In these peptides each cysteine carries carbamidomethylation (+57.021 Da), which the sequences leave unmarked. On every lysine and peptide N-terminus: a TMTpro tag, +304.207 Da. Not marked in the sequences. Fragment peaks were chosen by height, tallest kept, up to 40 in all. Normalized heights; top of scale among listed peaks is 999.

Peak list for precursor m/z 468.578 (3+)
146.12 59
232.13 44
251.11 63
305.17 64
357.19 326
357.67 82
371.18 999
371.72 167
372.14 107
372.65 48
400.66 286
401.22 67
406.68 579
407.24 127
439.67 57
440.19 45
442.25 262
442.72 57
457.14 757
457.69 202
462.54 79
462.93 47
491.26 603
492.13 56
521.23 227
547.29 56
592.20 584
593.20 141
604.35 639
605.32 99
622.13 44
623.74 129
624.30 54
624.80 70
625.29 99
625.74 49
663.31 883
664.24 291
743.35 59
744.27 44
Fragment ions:
| m/z | ion |
|---|---|
| 521.23 | y3 +WCR |
| 592.20 | y4 +A |
| 663.31 | y5 +A |
| 400.66 | y6²⁺ +H |
| 457.14 | y7²⁺ +L |
| 491.26 | b2 +GE |
| 604.35 | b3 +L |
| 371.18 | b4²⁺ +H |
| 406.68 | b5²⁺ +A |
| 442.25 | b6²⁺ +A |
| 492.13 | b2+i |
| 593.20 | y4+i |
| 605.32 | b3+i |
| 664.24 | y5+i |
Match: GELHAAWCR
Conf.: secure
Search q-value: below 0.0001
Source protein: Uncharacterized protein (KY5_4892c, A0A291QDM4)
Residues: 359-367
Neutral mass: 1402.712 Da

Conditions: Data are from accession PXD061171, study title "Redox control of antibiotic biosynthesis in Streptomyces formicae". Sample organism: Streptomyces formicae. The sample: material: whole-cell biomass; medium: SFM agar; time: 5 days growth. Proteolysis was carried out with trypsin. Tandem mass spectra were obtained on Orbitrap Eclipse by means of CID fragmentation. The fragment scans are low resolution (about ±0.5 m/z).